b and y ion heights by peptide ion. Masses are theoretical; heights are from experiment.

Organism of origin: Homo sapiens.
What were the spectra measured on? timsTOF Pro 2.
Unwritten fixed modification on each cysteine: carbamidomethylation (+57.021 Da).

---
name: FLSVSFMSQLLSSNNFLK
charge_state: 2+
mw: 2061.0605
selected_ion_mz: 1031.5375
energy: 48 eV
peakList:
  261.16: 17.3  # b2
  348.19: 30.6  # b3
  407.27: 35.2  # y3
  447.26: 38.8  # b4
  521.31: 14.2  # y4
  534.29: 100.0  # b5
  635.35: 22.8  # y5
  681.36: 33.3  # b6
  722.38: 34.3  # y6
  809.42: 47.9  # y7
  812.40: 23.7  # b7
  899.43: 35.2  # b8
  922.50: 41.1  # y8
  1027.49: 17.8  # b9
  1035.58: 44.3  # y9
  1140.58: 22.8  # b10
  1163.64: 26.5  # y10
  1250.67: 32.9  # y11
  1253.66: 29.2  # b11
  1340.69: 13.7  # b12
  1381.71: 23.7  # y12
  1427.72: 21.9  # b13
  1528.78: 26.0  # y13
  1615.81: 9.1  # y14

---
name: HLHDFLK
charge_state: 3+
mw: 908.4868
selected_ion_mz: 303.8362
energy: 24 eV
peakList:
  251.15: 100.0  # b2
  260.20: 70.7  # y2
  325.66: 98.0  # b5++
  388.21: 64.6  # b3
  503.24: 53.3  # b4
  522.29: 14.0  # y4
  659.35: 53.3  # y5

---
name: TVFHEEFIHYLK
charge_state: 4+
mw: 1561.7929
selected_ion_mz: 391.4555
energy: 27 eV
peakList:
  372.17: 8.2  # b6++
  423.26: 60.0  # y3
  560.32: 100.0  # y4
  673.40: 49.1  # y5
  820.47: 25.5  # y6
  949.51: 32.7  # y7

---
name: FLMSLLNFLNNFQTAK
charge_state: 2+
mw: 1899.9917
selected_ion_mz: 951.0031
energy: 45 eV
peakList:
  319.20: 73.3  # y3
  392.20: 81.1  # b3
  447.26: 74.5  # y4
  479.23: 62.2  # b4
  592.32: 54.4  # b5
  594.32: 60.0  # y5
  705.40: 93.3  # b6
  708.37: 71.1  # y6
  819.44: 100.0  # b7
  822.41: 94.4  # y7
  935.49: 83.3  # y8
  966.51: 48.9  # b8
  1082.56: 72.2  # y9
  1193.64: 96.7  # b10
  1196.61: 54.4  # y10
  1309.69: 33.3  # y11